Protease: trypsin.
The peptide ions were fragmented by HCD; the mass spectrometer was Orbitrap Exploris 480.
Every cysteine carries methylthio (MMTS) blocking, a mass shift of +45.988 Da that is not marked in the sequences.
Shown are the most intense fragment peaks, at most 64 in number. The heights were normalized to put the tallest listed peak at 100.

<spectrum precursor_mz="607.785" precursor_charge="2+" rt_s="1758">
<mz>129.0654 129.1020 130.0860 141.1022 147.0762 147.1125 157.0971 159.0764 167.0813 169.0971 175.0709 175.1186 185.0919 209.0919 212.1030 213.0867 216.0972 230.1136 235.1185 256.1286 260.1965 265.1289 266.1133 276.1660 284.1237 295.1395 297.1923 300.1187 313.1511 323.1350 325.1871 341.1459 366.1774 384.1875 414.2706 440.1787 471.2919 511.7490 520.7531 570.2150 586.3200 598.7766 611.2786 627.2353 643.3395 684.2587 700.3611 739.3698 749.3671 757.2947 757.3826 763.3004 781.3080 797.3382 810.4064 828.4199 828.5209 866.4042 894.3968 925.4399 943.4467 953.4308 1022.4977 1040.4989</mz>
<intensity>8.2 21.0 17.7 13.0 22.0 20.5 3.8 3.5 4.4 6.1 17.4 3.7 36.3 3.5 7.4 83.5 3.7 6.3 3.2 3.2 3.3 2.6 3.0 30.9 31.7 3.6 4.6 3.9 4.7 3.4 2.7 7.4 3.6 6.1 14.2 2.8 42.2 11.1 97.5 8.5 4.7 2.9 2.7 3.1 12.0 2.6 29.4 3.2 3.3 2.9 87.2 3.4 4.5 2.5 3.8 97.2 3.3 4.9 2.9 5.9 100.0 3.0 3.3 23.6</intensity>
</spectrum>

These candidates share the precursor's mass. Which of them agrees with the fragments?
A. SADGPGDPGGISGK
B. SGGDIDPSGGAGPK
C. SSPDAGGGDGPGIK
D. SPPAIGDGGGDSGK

Selected: C, SSPDAGGGDGPGIK. How many b and y ions does each candidate match? 2 for A, 1 for B, 13 for C and 2 for D.

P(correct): 99%
Peak annotations:
m/z 147.1125: y1
m/z 260.1965: y2
m/z 414.2706: y4
m/z 471.2919: y5
m/z 586.3200: y6
m/z 643.3395: y7
m/z 700.3611: y8
m/z 757.3826: y9
m/z 828.4199: y10
m/z 943.4467: y11
m/z 1040.4989: y12
m/z 520.7531: y12²⁺
m/z 175.0709: b2
m/z 129.1020: y1-H2O
m/z 130.0860: y1-NH3
m/z 739.3698: y9-H2O
m/z 810.4064: y10-H2O
m/z 925.4399: y11-H2O
m/z 1022.4977: y12-H2O
m/z 511.7490: y12-H2O²⁺
m/z 440.1787: b5-H2O
m/z 147.0762: a2
m/z 598.7766: precursor-H2O²⁺
m/z 129.0654: int. AG
m/z 157.0971: int. SP-CO
m/z 167.0813: int. SP-H2O
m/z 185.0919: int. SP
m/z 212.1030: int. GPG
m/z 213.0867: int. PD
m/z 284.1237: int. PDA
m/z 300.1187: int. SPD
m/z 325.1871: int. GPGI
m/z 341.1459: int. PDAG